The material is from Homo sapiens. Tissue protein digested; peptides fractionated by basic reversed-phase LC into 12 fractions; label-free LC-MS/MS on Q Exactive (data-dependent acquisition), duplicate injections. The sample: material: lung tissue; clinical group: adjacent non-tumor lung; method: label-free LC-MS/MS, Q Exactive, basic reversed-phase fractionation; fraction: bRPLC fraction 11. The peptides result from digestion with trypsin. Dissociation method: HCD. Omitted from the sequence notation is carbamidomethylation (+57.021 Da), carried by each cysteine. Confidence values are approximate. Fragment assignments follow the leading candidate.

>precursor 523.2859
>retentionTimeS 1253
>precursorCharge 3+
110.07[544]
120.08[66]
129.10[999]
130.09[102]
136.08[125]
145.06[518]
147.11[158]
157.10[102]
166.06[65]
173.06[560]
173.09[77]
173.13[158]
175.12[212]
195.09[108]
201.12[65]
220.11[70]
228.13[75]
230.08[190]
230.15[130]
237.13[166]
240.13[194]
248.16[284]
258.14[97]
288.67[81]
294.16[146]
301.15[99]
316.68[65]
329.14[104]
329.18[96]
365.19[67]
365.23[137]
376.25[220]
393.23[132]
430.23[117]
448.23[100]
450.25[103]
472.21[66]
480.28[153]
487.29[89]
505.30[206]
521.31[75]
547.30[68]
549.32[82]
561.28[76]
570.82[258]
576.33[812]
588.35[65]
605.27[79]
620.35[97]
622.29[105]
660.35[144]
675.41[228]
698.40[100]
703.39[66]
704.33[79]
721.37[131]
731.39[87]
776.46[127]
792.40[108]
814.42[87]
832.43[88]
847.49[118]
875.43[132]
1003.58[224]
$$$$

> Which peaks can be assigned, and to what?
147.11 (y1+ +K); 248.16 (y2+ +T); 376.25 (y3+ +K); 505.30 (y4+ +E); 576.33 (y5+ +A); 288.67 (y5++); 675.41 (y6+ +V); 776.46 (y7+ +T); 847.49 (y8+ +A); 1003.58 (y10+ +GV); 570.82 (y11++ +H); 620.35 (y12++ +V); 698.40 (y14++ +GV); 173.06 (b1+ +[Carbamyl]-E); 230.08 (b2+ +G); 329.14 (b3+ +V); 622.29 (b6+ +VHG); 721.37 (b7+ +V); 792.40 (b8+ +A); 129.10 (y1-H2O+); 130.09 (y1-NH3+); 230.15 (y2-H2O+); 487.29 (y4-H2O+); 875.43 (b9-H2O+); 145.06 (a1+); 301.15 (a3+); 157.10 (int(GV)); 173.09 (int(AT)); 173.13 (int(TV-CO)); 195.09 (int(HG)); 201.12 (int(TV)); 228.13 (int(GVA)); 237.13 (int(VH)); 240.13 (int(EK-H2O)); 258.14 (int(EK)); 294.16 (int(VHG)); 329.18 (int(AEK)); 393.23 (int(GVVH)); 430.23 (int(AEKT)); 110.07 (imm(H))

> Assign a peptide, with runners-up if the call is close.
[Carbamyl]-EGVVHGVATVAEKTK [99%]

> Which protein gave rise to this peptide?
Alpha-synuclein (SNCA, P37840), residues 46 to 60.